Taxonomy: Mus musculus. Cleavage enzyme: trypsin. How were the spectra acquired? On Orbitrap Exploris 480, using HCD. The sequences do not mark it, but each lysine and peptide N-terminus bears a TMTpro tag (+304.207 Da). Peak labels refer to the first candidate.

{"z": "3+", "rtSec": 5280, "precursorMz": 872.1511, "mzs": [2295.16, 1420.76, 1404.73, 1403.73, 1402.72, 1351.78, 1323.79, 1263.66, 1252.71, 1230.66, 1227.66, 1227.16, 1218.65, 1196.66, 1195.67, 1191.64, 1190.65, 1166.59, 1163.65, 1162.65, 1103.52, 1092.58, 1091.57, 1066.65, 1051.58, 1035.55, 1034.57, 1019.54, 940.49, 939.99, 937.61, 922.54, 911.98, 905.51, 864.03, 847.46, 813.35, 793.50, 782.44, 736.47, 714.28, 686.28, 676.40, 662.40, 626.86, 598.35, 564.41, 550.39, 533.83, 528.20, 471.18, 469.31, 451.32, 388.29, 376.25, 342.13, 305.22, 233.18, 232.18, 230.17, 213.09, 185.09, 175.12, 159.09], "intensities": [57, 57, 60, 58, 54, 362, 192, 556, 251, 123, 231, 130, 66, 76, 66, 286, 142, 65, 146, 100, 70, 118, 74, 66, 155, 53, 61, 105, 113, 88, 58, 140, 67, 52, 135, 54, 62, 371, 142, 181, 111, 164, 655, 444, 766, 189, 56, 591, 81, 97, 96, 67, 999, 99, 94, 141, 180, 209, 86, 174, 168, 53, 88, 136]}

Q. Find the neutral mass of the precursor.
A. 2613.431 Da, obtained as 3 × (m/z − 1.00728).

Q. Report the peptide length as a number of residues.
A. Residue count: 15.

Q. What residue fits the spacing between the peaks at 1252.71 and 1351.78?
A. The peaks are 99.07 apart, matching valine (V) with residue mass 99.07.

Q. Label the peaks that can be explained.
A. 159.09 imm W, 185.09 internal PD-CO, 213.09 internal PD, 305.22 tag ion, 342.13 internal PDE, 376.25 b(1), 451.32 y(1), 469.31 b(3)²⁺, 471.18 internal PDEE, 528.20 internal PDEEG, 533.83 b(4)²⁺, 550.39 y(2), 598.35 b(5)²⁺, 626.86 b(6)²⁺, 676.40 b(7)²⁺, 714.28 internal PDEEGW, 736.47 y(3), 782.44 b(9)²⁺, 793.50 y(4), 905.51 y(5)-NH3, 922.54 y(5), 937.61 b(3), 939.99 b(12)²⁺, 940.49 b(12)²⁺ isotope, 1051.58 y(6), 1066.65 b(4), 1252.71 b(6), 1263.66 y(8), 1323.79 a(7), 1351.78 b(7), 1402.72 y(10)-NH3, 1403.73 y(10)-NH3 isotope, 1404.73 y(10)-NH3 2nd isotope

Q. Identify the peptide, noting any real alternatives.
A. AKEEEGVPDEEGWVK
Reliability: near certain, 99%

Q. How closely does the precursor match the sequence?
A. The expected m/z is 872.1442, making the error +7.9 ppm.

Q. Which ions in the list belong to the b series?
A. b1, b3, b4, b5, b6, b7, b9 and b12.

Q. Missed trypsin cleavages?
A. The peptide has 1, after K2.